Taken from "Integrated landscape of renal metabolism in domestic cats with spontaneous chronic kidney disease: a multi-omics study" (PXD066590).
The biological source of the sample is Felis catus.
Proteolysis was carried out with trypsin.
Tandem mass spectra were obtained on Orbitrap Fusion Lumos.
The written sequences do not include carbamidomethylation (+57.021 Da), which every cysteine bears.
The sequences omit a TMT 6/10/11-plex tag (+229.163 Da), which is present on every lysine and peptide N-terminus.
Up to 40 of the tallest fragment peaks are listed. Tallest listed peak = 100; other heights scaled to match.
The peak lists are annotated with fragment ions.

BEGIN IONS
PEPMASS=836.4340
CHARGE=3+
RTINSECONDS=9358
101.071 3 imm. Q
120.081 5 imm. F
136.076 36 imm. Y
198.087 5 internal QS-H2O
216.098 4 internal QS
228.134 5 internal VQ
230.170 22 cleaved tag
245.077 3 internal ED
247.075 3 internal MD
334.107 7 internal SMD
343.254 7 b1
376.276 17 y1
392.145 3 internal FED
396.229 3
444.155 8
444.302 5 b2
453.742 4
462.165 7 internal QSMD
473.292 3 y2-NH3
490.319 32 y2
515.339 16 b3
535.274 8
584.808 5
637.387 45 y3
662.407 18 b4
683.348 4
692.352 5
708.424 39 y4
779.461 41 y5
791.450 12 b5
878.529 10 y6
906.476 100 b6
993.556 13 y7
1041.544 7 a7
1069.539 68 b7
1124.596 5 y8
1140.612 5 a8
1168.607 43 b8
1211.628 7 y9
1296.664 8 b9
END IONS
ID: ITAFEDYVQSMDVAAFNK (prob. 99%)
Formula: C108[13C]8H177N23[15N]2O34S
Bond coverage: 17 of 17
Taxon: Felis catus
Residues the ladder does not order: none